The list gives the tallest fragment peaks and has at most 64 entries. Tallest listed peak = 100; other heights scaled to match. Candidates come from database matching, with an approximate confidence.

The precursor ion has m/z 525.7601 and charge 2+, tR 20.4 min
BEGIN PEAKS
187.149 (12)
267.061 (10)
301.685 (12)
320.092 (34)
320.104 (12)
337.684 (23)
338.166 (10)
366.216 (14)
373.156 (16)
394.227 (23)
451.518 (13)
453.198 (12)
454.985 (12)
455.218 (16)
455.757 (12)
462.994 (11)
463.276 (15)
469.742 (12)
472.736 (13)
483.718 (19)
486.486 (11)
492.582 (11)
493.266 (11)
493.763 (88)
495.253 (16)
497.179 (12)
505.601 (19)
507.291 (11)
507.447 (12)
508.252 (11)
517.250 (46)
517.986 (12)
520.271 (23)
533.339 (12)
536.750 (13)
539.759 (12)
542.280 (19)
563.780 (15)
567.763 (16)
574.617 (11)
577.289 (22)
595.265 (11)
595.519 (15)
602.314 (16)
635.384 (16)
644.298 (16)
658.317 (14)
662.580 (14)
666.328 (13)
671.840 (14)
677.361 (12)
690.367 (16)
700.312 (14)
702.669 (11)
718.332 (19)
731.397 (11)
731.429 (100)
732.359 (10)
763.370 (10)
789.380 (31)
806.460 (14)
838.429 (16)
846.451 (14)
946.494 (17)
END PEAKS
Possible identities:
#1 M(ox)GDPTSLVSK, 90%
PTMs: oxidation on M1; Monoisotopic mass: 1049.5063 Da; Error: -0.6 ppm; Intensity explained: 27%
Marked peaks: [(320.092, "b3"), (366.216, "y7²⁺"), (493.763, "precursor-CH4SO²⁺"), (517.250, "precursor-NH3²⁺"), (533.339, "y5"), (731.429, "y7"), (846.451, "y8")]

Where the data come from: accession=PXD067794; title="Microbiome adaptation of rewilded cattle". The sample was obtained from Bos taurus. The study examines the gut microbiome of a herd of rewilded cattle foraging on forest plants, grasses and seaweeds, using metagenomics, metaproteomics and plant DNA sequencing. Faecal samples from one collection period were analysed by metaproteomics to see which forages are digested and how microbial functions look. Sample conditions: material: feces; setting: rewilded free-ranging herd, forest and coastal foraging; extract: microbial cell protein, in-gel tryptic digest. The digesting enzyme was trypsin. Spectra were acquired on timsTOF Pro.